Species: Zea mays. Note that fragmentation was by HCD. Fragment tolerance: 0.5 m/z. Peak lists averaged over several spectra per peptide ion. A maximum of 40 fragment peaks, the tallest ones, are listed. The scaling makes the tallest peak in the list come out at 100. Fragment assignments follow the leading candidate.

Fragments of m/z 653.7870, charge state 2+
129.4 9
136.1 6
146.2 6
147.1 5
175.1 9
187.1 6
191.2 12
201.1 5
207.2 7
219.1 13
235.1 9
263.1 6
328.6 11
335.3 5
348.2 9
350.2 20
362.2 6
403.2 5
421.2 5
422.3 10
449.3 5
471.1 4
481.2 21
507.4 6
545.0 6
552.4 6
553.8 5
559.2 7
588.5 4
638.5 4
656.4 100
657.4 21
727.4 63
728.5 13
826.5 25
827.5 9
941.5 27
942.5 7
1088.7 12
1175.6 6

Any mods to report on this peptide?
The answer is yes: carbamidomethylation on C10.

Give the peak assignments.
175.1 -> y1 +R; 335.3 -> y2 +C(+57.02); 422.3 -> y3 +S; 559.2 -> y4 +H; 656.4 -> y5 +P; 328.6 -> y5++; 727.4 -> y6 +A; 826.5 -> y7 +V; 941.5 -> y8 +D; 1088.7 -> y9 +F; 545.0 -> y9++; 1175.6 -> y10 +S; 588.5 -> y10++; 219.1 -> b2 +MS; 481.2 -> b4 +FD; 638.5 -> y5-H2O; 201.1 -> b2-H2O; 348.2 -> b3-H2O; 191.2 -> a2; 552.4 -> a5; 657.4 -> y5 M+1; 728.5 -> y6 M+1; 827.5 -> y7 M+1; 942.5 -> y8 M+1

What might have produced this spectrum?
MSFDVAPHSC(+57.02)R
Match confidence: 99%

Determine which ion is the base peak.
mz=656.4; ion=y5; description=the last 5 residues (PHSCR), charge 1+

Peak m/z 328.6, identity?
m/z 328.6 is due to y5++, that is, the last 5 residues (PHSCR), charge 2+.

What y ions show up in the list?
y1, y2, y3, y4, y5, y6, y7, y8, y9 and y10.